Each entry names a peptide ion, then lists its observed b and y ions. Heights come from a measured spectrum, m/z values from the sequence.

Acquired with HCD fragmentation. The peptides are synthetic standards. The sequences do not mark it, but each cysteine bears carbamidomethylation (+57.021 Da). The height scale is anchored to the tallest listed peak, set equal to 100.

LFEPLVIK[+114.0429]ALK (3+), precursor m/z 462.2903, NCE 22
* 147.1128 -> 26 "y1",
* 260.1969 -> 9 "y2",
* 261.1598 -> 31 "b2",
* 287.1896 -> 3 "y4²⁺",
* 331.2340 -> 25 "y3",
* 343.7316 -> 54 "y5²⁺",
* 390.2024 -> 18 "b3",
* 393.2658 -> 17 "y6²⁺",
* 487.2551 -> 20 "b4",
* 498.3342 -> 58 "y8²⁺",
* 562.8555 -> 31 "y9²⁺",
* 573.3719 -> 80 "y4",
* 600.3392 -> 60 "b5",
* 636.3897 -> 31 "y10²⁺",
* 686.4559 -> 100 "y5",
* 699.4076 -> 67 "b6",
* 785.5244 -> 24 "y6",
* 812.4916 -> 10 "b7",
* 995.6612 -> 6 "y8",
* 1125.6666 -> 3 "b9"

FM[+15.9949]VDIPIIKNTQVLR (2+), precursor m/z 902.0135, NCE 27
* 175.1190 -> 4 "y1",
* 295.1111 -> 22 "b2",
* 394.1795 -> 7 "b3",
* 509.2065 -> 28 "b4",
* 515.3300 -> 1 "y4",
* 591.3719 -> 20 "y10²⁺",
* 616.3777 -> 2 "y5",
* 622.2905 -> 14 "b5",
* 647.9139 -> 20 "y11²⁺",
* 705.4274 -> 3 "y12²⁺",
* 719.3433 -> 1 "b6",
* 730.4206 -> 7 "y6",
* 754.9616 -> 10 "y13²⁺",
* 828.4793 -> 3 "y14²⁺",
* 832.4274 -> 2 "b7",
* 858.5156 -> 10 "y7",
* 945.5114 -> 2 "b8",
* 971.5997 -> 6 "y8",
* 1084.6837 -> 4 "y9",
* 1181.7365 -> 100 "y10",
* 1294.8206 -> 8 "y11",
* 1409.8475 -> 7 "y12",
* 1508.9159 -> 8 "y13"

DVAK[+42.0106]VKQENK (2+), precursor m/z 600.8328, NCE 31
* 147.1128 -> 25 "y1",
* 215.1026 -> 68 "b2",
* 261.1557 -> 43 "y2",
* 286.1397 -> 13 "b3",
* 390.1983 -> 6 "y3",
* 456.2453 -> 52 "b4",
* 458.2665 -> 24 "y7²⁺",
* 493.7851 -> 100 "y8²⁺",
* 518.2569 -> 21 "y4",
* 543.3193 -> 29 "y9²⁺",
* 555.3137 -> 16 "b5",
* 646.3519 -> 47 "y5",
* 745.4203 -> 61 "y6",
* 811.4672 -> 5 "b7",
* 915.5258 -> 35 "y7",
* 940.5098 -> 18 "b8",
* 986.5629 -> 58 "y8",
* 1054.5527 -> 6 "b9"

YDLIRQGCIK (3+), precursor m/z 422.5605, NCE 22
* 147.1128 -> 3 "y1",
* 279.0975 -> 13 "b2",
* 381.2080 -> 8 "y6²⁺",
* 392.1816 -> 1 "b3",
* 437.7500 -> 17 "y7²⁺",
* 477.2490 -> 1 "y4",
* 494.2920 -> 78 "y8²⁺",
* 551.8055 -> 100 "y9²⁺"

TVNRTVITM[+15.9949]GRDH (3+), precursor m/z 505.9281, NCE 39
* 156.0768 -> 55 "y1",
* 201.1234 -> 24 "b2",
* 236.1373 -> 4 "b4²⁺",
* 242.6168 -> 3 "y4²⁺",
* 271.1037 -> 8 "y2",
* 286.6612 -> 15 "b5²⁺",
* 316.1345 -> 7 "y5²⁺",
* 336.1954 -> 3 "b6²⁺",
* 366.6583 -> 14 "y6²⁺",
* 423.2003 -> 1 "y7²⁺",
* 471.2674 -> 35 "b4",
* 484.2263 -> 49 "y4",
* 572.3151 -> 65 "b5",
* 631.2617 -> 22 "y5",
* 658.3304 -> 19 "y11²⁺",
* 671.3835 -> 100 "b6",
* 680.8537 -> 2 "b12²⁺",
* 707.8646 -> 4 "y12²⁺",
* 732.3093 -> 33 "y6",
* 784.4676 -> 16 "b7",
* 845.3934 -> 7 "y7",
* 885.5153 -> 3 "b8",
* 944.4619 -> 2 "y8"

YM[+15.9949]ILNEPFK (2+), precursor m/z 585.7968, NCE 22
* 147.1128 -> 4 "y1",
* 294.1812 -> 2 "y2",
* 311.1060 -> 68 "b2",
* 391.2340 -> 16 "y3",
* 424.1901 -> 22 "b3",
* 504.2652 -> 14 "y8²⁺",
* 520.2766 -> 5 "y4",
* 537.2741 -> 6 "b4",
* 634.3195 -> 19 "y5",
* 651.3171 -> 2 "b5",
* 747.4036 -> 39 "y6",
* 780.3597 -> 5 "b6",
* 860.4876 -> 100 "y7",
* 1007.5230 -> 7 "y8",
* 1024.4808 -> 2 "b8"

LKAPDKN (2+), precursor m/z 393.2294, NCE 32
* 133.0608 -> 23 "y1",
* 237.1214 -> 3 "y4²⁺",
* 242.1863 -> 30 "b2",
* 261.1557 -> 34 "y2",
* 313.2234 -> 19 "b3",
* 336.6874 -> 28 "y6²⁺",
* 376.1827 -> 14 "y3",
* 473.2354 -> 78 "y4",
* 544.2725 -> 100 "y5",
* 672.3675 -> 16 "y6"

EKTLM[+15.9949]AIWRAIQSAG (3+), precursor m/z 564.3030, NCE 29
* 147.0764 -> 55 "y2",
* 234.1084 -> 25 "y3",
* 258.1448 -> 8 "b2",
* 345.6782 -> 8 "b6²⁺",
* 362.1670 -> 9 "y4",
* 402.2202 -> 8 "b7²⁺",
* 472.2766 -> 8 "b4",
* 573.3104 -> 20 "b9²⁺",
* 608.8290 -> 56 "b10²⁺",
* 665.3710 -> 92 "b11²⁺",
* 690.3491 -> 23 "b6",
* 729.4003 -> 100 "b12²⁺",
* 772.9163 -> 97 "b13²⁺",
* 888.4686 -> 23 "y8"

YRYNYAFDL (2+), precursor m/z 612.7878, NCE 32
* 132.1019 -> 33 "y1",
* 247.1288 -> 55 "y2",
* 320.1717 -> 7 "b2",
* 380.6743 -> 5 "b5²⁺",
* 394.1973 -> 5 "y3",
* 416.1928 -> 3 "b6²⁺",
* 483.2350 -> 2 "b3",
* 597.2780 -> 26 "b4",
* 760.3413 -> 51 "b5",
* 831.3784 -> 100 "b6",
* 978.4468 -> 45 "b7",
* 1093.4738 -> 57 "b8"